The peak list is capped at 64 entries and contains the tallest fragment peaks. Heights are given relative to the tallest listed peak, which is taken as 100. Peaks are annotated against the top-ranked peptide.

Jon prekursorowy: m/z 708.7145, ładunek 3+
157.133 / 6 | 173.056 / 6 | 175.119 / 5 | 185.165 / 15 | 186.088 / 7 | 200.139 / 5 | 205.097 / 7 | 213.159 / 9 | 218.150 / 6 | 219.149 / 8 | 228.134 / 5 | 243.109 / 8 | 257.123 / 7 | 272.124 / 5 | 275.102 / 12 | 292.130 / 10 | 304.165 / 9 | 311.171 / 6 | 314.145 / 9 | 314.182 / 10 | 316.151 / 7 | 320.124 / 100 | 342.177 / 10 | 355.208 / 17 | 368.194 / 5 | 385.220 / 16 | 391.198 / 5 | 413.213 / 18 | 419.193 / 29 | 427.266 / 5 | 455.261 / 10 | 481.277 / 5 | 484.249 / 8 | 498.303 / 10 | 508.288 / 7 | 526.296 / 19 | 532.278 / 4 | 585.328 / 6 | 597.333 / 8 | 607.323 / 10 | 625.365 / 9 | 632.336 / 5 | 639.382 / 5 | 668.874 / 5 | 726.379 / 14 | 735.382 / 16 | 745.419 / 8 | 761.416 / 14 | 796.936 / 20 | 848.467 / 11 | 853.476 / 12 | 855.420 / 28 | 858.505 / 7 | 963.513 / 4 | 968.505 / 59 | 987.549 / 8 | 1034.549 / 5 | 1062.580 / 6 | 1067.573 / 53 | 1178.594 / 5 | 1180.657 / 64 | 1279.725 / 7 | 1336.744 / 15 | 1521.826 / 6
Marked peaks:
| m/z | ion |
|---|---|
| 218.150 | y2 +AK |
| 355.208 | y3 +H |
| 484.249 | y4 +E |
| 597.333 | y5 +L |
| 726.379 | y6 +E |
| 855.420 | y7 +E |
| 968.505 | y8 +L |
| 1067.573 | y9 +V |
| 1180.657 | y10 +L |
| 1279.725 | y11 +V |
| 1336.744 | y12 +G |
| 668.874 | y12++ |
| 1521.826 | y15 +GGA |
| 761.416 | y15++ |
| 796.936 | y16++ +A |
| 853.476 | y17++ +I |
| 173.056 | b2 +DG |
| 320.124 | b3 +F |
| 419.193 | b4 +V |
| 532.278 | b5 +I |
| 200.139 | y2-H2O |
| 292.130 | a3 |
| 391.198 | a4 |
| 185.165 | internal VI-CO |
| 186.088 | internal AGG |
| 205.097 | internal GF |
| 213.159 | internal VI |
| 228.134 | internal AGV |
| 243.109 | internal GGAG |
| 257.123 | internal AGGA |
| 304.165 | internal GFV |
Candidate sequences:
1. DGFVIAGGAGVLVLEELEHAK	99%
Mods: none; Chemical formula: C96H154N24O30; Intensity explained: 67%; Bonds covered: 16 of 20; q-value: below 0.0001; Residues the ladder does not order: D1-G2, G7-A9, A20-K21
Further peaks fit a co-eluting peptide: SDLLEIISQLER (2+), giving y1 175.119, b3 316.151, y5 632.336, y6 745.419, y7 858.505, y8 987.549

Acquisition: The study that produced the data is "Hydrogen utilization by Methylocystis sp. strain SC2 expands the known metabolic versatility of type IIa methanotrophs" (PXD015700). Organism(s): Methylocystis hydrogenophila. Experimental condition: strain: SC2; material: cells. Protein digestion was performed with trypsin. Instrument used: Q Exactive.